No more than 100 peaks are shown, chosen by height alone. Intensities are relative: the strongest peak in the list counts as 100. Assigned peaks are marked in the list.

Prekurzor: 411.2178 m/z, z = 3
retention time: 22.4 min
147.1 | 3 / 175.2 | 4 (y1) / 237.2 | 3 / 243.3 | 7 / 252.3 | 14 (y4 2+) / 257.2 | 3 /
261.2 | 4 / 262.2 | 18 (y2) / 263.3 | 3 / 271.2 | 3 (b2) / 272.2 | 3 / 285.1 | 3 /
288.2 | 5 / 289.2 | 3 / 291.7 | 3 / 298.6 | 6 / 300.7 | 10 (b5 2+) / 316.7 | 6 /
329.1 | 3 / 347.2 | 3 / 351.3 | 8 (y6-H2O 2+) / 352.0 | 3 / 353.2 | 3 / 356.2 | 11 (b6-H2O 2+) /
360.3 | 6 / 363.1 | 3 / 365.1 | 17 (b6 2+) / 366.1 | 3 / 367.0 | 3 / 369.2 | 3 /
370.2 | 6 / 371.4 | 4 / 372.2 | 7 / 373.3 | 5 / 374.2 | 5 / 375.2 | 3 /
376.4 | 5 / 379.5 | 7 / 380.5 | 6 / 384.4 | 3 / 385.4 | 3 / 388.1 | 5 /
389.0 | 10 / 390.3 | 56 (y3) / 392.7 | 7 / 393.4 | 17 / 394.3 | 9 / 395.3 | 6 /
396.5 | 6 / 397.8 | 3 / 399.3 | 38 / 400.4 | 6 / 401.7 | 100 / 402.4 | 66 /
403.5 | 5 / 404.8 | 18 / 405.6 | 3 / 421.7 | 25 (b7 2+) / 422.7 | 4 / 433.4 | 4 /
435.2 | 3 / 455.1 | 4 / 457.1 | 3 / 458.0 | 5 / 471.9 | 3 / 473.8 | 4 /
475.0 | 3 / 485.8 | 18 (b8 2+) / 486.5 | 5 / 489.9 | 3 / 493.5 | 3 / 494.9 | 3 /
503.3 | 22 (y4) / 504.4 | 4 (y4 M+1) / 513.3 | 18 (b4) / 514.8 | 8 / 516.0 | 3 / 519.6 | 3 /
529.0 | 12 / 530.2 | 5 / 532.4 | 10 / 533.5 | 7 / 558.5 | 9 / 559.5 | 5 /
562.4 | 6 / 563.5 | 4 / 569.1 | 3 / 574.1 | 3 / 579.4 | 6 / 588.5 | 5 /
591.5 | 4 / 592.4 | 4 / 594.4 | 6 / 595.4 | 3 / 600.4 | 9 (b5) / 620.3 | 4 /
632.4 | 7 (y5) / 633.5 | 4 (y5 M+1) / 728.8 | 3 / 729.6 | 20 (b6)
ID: NREISELQSR
Probability correct: 99%
Error: -0.1 ppm
Explained intensity: 31%
Cleavages seen: 7 of 9
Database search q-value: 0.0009
Precursor neutral mass: 1230.632 Da

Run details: The material is from Magallana gigas. Proteolytic enzyme: trypsin. Fragmentation = CID. Fragment tolerance: 0.5 m/z.